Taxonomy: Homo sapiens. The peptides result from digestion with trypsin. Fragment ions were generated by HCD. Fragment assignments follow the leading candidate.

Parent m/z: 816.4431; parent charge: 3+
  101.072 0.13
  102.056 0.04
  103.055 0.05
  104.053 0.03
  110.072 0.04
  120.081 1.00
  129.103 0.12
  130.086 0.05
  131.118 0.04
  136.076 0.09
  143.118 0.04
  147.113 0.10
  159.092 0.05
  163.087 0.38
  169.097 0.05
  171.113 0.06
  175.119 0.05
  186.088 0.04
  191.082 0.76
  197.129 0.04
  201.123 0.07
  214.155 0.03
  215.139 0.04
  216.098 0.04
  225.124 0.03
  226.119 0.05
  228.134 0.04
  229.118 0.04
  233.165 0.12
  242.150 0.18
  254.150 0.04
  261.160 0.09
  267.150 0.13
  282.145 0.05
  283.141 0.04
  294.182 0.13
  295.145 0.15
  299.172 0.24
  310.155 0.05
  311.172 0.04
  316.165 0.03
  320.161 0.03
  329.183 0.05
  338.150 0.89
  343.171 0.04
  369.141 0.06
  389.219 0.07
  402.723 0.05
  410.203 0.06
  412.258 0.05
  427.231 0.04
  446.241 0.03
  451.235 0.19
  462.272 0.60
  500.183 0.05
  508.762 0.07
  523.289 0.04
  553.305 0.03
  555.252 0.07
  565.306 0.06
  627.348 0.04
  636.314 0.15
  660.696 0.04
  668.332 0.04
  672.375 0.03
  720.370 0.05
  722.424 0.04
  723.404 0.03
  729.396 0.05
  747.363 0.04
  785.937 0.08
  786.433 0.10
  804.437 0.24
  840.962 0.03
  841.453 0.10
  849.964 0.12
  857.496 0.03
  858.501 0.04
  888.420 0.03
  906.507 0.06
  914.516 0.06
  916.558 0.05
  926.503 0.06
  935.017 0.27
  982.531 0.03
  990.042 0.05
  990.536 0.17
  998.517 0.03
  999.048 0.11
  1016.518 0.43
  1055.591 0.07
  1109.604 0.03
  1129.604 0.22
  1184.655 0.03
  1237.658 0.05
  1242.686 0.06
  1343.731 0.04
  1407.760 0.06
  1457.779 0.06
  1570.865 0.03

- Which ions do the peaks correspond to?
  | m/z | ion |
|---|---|
| 101.072 | imm(Q) |
| 120.081 | imm(F) |
| 129.103 | y1-H2O |
| 130.086 | y1-NH3 |
| 143.118 | int(GI-CO) |
| 147.113 | y1 |
| 163.087 | a1 |
| 169.097 | int(PA) |
| 171.113 | int(GI) |
| 186.088 | int(QG) |
| 191.082 | b1 |
| 197.129 | int(TI-H2O) |
| 214.155 | int(LQ-CO) |
| 215.139 | int(TI) |
| 216.098 | int(NT) |
| 228.134 | int(LN) |
| 233.165 | int(FL-CO) |
| 242.150 | int(LQ) |
| 261.160 | int(FL) |
| 294.182 | y2 |
| 299.172 | int(LQG) |
| 310.155 | a2 |
| 311.172 | int(LNT-H2O) |
| 316.165 | int(PAF) |
| 329.183 | int(LNT) |
| 338.150 | b2 |
| 343.171 | int(DAR) |
| 389.219 | int(FLQ) |
| 402.723 | y7 2+ |
| 412.258 | int(LQGI) |
| 427.231 | int(QGIQ) |
| 446.241 | int(FLQG) |
| 451.235 | b3 |
| 462.272 | y4 |
| 508.762 | y9 2+ |
| 555.252 | int(PDARD) |
| 565.306 | y10 2+ |
| 636.314 | b5 |
| 672.375 | y12 2+ |
| 729.396 | y13 2+ |
| 785.937 | y14 2+ |
| 786.433 | y7-H2O |
| 804.437 | y7 |
| 840.962 | y15-H2O 2+ |
| 841.453 | y15-NH3 2+ |
| 849.964 | y15 2+ |
| 906.507 | y16 2+ |
| 926.503 | y17-NH3 2+ |
| 935.017 | y17 2+ |
| 990.042 | y18-H2O 2+ |
| 990.536 | b8 |
| 998.517 | y9-H2O |
| 999.048 | y18 2+ |
| 1016.518 | y9 |
| 1055.591 | y19 2+ |
| 1129.604 | y10 |
| 1242.686 | y11 |
| 1343.731 | y12 |
| 1457.779 | y13 |
| 1570.865 | y14 |

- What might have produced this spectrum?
  (+43.01)-FFLQGIQLNTILPDARDPAFK
Estimated probability: 99%

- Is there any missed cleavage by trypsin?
  The enzyme failed to cut after R16, giving a count of 1.

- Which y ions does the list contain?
  y1, y2, y4, y7, y9, y10, y11, y12, y13, y14, y15, y16, y17, y18 and y19.

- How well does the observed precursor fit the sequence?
  The deviation from the calculated m/z of 816.4409 is +2.7 ppm.

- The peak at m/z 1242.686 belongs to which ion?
  The peak at m/z 1242.686 comes from y11, that is, the last 11 residues (ILPDARDPAFK), charge 1+.